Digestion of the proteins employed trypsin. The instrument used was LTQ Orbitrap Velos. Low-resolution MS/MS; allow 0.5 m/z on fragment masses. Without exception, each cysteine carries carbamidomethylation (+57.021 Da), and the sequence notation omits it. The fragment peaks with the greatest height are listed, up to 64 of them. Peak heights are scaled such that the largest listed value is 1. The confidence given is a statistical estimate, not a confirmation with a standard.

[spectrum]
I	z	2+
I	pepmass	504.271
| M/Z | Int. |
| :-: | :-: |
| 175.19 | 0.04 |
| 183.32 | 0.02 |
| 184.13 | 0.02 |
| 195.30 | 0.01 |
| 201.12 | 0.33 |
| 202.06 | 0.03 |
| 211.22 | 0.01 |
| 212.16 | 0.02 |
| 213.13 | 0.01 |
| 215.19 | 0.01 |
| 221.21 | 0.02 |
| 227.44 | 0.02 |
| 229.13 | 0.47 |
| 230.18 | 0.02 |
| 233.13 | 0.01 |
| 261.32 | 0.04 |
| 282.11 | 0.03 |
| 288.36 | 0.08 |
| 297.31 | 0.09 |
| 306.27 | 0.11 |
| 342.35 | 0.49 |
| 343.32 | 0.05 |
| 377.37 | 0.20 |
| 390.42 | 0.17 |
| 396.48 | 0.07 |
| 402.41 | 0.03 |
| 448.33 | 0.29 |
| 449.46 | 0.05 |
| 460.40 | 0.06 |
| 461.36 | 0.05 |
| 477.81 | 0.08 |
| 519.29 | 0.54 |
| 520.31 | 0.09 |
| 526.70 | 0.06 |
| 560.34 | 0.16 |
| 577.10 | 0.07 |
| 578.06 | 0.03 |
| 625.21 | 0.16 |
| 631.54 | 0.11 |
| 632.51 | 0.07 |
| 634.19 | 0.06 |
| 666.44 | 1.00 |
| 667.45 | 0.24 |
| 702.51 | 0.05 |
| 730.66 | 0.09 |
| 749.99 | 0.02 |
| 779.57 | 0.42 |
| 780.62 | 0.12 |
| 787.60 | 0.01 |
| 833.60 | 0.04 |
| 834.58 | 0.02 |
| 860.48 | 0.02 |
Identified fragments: no assignments
Candidate: unknown
Neutral mass: 1006.527 Da